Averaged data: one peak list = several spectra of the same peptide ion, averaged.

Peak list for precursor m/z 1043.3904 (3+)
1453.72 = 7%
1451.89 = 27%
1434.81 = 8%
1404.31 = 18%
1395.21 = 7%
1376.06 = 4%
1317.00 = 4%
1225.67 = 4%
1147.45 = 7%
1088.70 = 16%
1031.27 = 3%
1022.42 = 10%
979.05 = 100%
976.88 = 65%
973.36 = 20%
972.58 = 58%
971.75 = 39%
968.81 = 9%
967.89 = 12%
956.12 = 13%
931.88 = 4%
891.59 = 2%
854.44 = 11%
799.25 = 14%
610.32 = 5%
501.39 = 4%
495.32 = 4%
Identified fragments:
501.39 → y3
1225.67 → y10
799.25 → y13++
1088.70 → y17++
495.32 → b4
610.32 → b5
854.44 → b7
956.12 → y16-H3PO4++
1022.42 → b17-H3PO4++ or b9-H3PO4
Proposed peptides:
- [Dimethyl]-VHDDDEDVS[Phospho]S[Phospho]EDENETHNSN[Deamidated]AVYYK[Dimethyl] (uncertain, 45%)
- [Dimethyl]-VHDDDEDVS[Phospho]SEDENETHNS[Phospho]N[Deamidated]AVYYK[Dimethyl] (outside chance, 10%)
- anything else (uncertain, 45%)

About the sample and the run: The origin of the sample is Arabidopsis thaliana. The peptide ions were fragmented by CID. Fragment tolerance: 0.5 m/z.